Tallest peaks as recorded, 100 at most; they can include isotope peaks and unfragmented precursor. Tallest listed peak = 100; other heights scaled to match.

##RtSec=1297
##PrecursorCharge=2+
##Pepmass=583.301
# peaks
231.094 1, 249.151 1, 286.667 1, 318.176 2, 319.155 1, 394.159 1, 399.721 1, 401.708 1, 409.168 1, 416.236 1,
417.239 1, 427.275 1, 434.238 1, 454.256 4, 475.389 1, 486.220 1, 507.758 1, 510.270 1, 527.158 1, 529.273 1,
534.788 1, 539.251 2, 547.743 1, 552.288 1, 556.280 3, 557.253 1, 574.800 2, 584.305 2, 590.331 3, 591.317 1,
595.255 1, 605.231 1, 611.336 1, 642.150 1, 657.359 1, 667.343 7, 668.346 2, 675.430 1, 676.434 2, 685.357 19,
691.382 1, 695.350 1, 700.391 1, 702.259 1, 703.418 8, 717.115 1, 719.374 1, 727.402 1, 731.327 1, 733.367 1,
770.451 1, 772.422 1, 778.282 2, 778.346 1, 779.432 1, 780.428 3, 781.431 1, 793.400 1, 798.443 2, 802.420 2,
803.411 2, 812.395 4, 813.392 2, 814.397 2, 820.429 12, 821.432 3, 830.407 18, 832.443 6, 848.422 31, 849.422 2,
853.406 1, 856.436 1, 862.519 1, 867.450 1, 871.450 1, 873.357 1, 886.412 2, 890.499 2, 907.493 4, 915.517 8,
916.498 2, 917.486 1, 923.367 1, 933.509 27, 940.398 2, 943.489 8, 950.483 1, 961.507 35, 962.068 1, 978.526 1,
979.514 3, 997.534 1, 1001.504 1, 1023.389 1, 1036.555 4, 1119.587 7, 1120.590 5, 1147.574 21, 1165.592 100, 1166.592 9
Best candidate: EEARAKYLW
Reliability: 99%
Modified residues: none
Monoisotopic mass: 1164.5928 Da
Explained intensity: 69%
Cleavages seen: 7 of 8
Protein: TATA box-binding protein-associated factor RNA polymerase I subunit B (TAF1B, Q53T94)
Position in protein: 419-427
Neutral mass: 1164.587 Da
Residues the ladder does not order: A3-R4
Matched peaks:
m/z 1165.592: p
m/z 961.507: b8
m/z 848.422: b7
m/z 933.509: a8
m/z 685.357: b6
m/z 830.407: b7-H2O
m/z 820.429: a7
m/z 1166.592: p iso1
m/z 943.489: b8-H2O
m/z 667.343: b6-H2O
m/z 454.256: y7++
m/z 1036.555: y8
m/z 907.493: y7
m/z 821.432: a7 iso1
m/z 849.422: b7 iso1
m/z 574.800: p-NH3++
m/z 539.251: b5-H2O
m/z 318.176: y2
m/z 890.499: y7-NH3
m/z 668.346: b6-H2O iso1
m/z 427.275: internal ARAK
m/z 486.220: b4
m/z 557.253: b5
m/z 529.273: a5
m/z 510.270: y8-NH3++
m/z 657.359: a6
m/z 231.094: a2
m/z 591.317: y4-H2O

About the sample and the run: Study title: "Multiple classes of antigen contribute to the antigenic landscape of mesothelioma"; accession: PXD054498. Sample organism: Homo sapiens. Recorded for this sample: material: pleural effusion cells; clinical group: epithelioid malignant pleural mesothelioma; extract: HLA class I peptides (W6/32 immunoprecipitation). Note that the peptides were measured with no protease digestion. Analysis was carried out on Bruker Daltonics timsTOF series.